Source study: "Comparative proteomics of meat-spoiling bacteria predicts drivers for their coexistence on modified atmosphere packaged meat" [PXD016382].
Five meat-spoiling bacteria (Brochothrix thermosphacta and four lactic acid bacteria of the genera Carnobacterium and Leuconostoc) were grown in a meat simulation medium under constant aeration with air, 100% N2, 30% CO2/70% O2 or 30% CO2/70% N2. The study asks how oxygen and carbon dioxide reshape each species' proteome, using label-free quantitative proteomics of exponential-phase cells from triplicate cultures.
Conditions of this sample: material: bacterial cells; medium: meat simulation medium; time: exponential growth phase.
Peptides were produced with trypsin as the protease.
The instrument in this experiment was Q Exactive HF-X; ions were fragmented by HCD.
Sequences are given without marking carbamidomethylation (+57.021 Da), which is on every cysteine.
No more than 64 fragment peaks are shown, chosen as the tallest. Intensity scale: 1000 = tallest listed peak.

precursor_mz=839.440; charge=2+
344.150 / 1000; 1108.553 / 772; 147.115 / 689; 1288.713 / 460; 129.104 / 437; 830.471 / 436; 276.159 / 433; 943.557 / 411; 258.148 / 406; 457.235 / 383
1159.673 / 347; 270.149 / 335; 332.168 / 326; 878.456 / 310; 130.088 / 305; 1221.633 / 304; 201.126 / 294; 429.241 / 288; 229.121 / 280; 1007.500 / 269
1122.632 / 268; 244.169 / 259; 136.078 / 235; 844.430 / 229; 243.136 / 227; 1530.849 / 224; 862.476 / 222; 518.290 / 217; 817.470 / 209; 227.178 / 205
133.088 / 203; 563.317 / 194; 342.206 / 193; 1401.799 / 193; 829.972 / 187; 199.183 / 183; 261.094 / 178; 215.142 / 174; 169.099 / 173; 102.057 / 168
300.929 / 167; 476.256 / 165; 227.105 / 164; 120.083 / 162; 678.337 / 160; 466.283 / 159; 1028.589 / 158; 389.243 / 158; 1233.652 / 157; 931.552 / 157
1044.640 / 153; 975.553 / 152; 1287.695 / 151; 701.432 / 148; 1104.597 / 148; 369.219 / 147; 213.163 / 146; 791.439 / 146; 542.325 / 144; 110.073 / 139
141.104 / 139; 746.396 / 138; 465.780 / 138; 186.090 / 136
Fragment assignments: Imm-E = 102.057 | y1-18 = 129.104 | y1-17 = 130.088 | y1 = 147.115 | a2 = 201.126 | b2 = 229.121 | y2-18 = 258.148 | y2 = 276.159 | DLL internal = 342.206 | b3 = 344.150 | a4 = 429.241 | b4 = 457.235 | y6 = 678.337 | y8 = 878.456 | y9 = 1007.500 | y10 = 1108.553 | y11 = 1221.633
Suggested sequence: LDDLLTETVDSTVEK
Conf.: 0.99
Runners-up: nothing close
PTMs: none | Chemical formula: C71H120N16O30 | Share of listed intensity explained: 41% | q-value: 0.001 | Species: Carnobacterium maltaromaticum | Neutral mass: 1676.865 Da | Order not shown by the fragments: L1-D2, T8-V9, D10-V13